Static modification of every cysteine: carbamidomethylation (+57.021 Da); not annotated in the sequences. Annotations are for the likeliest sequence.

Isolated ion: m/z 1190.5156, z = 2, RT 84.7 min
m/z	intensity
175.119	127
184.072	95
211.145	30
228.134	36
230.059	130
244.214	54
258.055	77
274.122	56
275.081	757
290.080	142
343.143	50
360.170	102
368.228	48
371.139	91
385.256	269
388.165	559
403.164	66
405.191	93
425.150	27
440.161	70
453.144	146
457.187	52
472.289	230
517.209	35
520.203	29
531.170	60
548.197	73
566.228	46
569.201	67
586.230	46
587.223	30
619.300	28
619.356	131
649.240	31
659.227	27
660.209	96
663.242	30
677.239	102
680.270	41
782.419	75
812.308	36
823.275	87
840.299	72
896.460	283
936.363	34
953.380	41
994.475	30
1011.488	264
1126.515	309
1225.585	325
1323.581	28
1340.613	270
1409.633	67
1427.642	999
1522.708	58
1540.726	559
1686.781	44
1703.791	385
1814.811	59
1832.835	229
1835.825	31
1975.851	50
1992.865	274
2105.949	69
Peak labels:
m/z 175.119: y1
m/z 385.256: y3
m/z 472.289: y4
m/z 619.356: y5
m/z 782.419: y6
m/z 896.460: y7
m/z 1011.488: y8
m/z 1126.515: y9
m/z 1225.585: y10
m/z 1340.613: y11
m/z 1427.642: y12
m/z 1540.726: y13
m/z 1703.791: y14
m/z 1832.835: y15
m/z 1992.865: y16
m/z 2105.949: y17
m/z 275.081: b2
m/z 388.165: b3
m/z 548.197: b4
m/z 677.239: b5
m/z 840.299: b6
m/z 953.380: b7
m/z 368.228: y3-NH3
m/z 1323.581: y11-NH3
m/z 1409.633: y12-H2O
m/z 1522.708: y13-H2O
m/z 1814.811: y15-H2O
m/z 1975.851: y16-NH3
m/z 258.055: b2-NH3
m/z 371.139: b3-NH3
m/z 531.170: b4-NH3
m/z 659.227: b5-H2O
m/z 660.209: b5-NH3
m/z 823.275: b6-NH3
m/z 936.363: b7-NH3
m/z 360.170: a3
m/z 520.203: a4
m/z 649.240: a5
m/z 812.308: a6
m/z 211.145: int(PL)
m/z 228.134: int(NL)
m/z 274.122: int(LC)
m/z 290.080: int(CE)
m/z 403.164: int(LCE)
m/z 453.144: int(CEY)
m/z 517.209: int(NLCE)
m/z 566.228: int(LCEY)
Match: CNLCEYLSDVDDNYFSPLR, probability 0.99
Mods: only the fixed ones | Elemental formula: C102H150N26O36S2 | Calculated mass: 2379.0147 Da | Precursor mass error: +0.8 ppm | Cleavages seen: 16 of 18 | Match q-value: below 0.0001 | Source protein: Protein transport protein Sec24, putative (EHI_048310, A0A8U0WPL7) | Residues: 224-242

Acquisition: The sample is from Entamoeba histolytica HM-1:IMSS. Sample details: strain: HM-1:IMSS; material: trophozoites; genotype: empty vector (pEhEx-HA mock); treatment: DSP crosslinking; medium: BIS medium; extract: anti-HA co-immunoprecipitation eluate. Protease used: trypsin. Note that the instrument was Orbitrap Fusion Lumos.